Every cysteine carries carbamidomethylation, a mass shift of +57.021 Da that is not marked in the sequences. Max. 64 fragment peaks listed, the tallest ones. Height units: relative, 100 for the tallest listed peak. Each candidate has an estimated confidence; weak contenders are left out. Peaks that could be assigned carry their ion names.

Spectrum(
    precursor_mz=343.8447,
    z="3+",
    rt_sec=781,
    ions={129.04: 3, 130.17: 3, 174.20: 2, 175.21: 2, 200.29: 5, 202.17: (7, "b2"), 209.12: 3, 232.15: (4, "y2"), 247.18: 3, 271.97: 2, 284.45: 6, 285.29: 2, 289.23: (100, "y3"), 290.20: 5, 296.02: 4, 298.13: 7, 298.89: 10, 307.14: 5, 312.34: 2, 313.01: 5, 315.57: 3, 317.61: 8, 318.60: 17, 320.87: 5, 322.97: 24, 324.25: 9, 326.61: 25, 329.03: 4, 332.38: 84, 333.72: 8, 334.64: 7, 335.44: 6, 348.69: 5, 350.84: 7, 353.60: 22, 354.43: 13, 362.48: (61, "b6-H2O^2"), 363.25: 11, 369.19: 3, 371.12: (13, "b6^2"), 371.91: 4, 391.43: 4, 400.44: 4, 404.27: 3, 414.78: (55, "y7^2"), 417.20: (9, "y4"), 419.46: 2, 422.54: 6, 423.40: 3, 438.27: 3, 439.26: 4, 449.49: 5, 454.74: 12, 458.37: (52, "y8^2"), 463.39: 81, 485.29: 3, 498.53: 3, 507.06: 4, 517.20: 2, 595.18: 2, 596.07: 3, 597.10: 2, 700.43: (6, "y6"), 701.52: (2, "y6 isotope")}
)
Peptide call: NSKPWQGGR
Confidence in the match: 0.99
Molecular formula: C44H68N16O13 | Calculated monoisotopic mass: 1028.5152 Da | Intensity explained: 39% | Bond coverage: 6 of 8 | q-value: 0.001

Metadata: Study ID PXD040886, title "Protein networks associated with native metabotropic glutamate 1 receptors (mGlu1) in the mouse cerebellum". This one is from Mus musculus. The peptides come from proteins digested with trypsin. Peptides were fragmented with CID and the spectra were recorded on LTQ Orbitrap. Fragments were measured at unit resolution, so match them within 0.5 m/z.